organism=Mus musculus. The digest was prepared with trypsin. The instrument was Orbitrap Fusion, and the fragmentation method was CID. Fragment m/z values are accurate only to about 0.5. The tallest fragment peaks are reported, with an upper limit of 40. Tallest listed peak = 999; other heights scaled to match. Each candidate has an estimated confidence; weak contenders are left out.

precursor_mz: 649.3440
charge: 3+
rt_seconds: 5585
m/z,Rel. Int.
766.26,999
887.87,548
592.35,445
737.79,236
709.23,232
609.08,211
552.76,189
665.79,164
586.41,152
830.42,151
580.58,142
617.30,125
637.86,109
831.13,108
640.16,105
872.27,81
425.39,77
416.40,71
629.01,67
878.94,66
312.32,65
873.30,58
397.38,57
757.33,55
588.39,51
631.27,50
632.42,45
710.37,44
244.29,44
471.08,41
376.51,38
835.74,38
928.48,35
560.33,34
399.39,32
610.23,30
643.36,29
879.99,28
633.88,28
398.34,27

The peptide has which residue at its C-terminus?
The residue is lysine (K).

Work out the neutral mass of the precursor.
1945.010 Da [(m/z − 1.00728) × 3].

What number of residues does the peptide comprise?
It contains 16 residues.

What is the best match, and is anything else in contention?
TANEGGSLLYEQLGHK[TMT6plex], 99%

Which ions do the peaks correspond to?
552.76 -> y7++, 592.35 -> y14+++, 609.08 -> y8++, 617.30 -> b7, 665.79 -> y9++, 709.23 -> y10++, 737.79 -> y11++, 766.26 -> y12++, 830.42 -> y13++, 887.87 -> y14++

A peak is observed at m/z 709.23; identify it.
The peak at m/z 709.23 belongs to y10++, i.e. the last 10 residues (SLLYEQLGHK), charge 2+.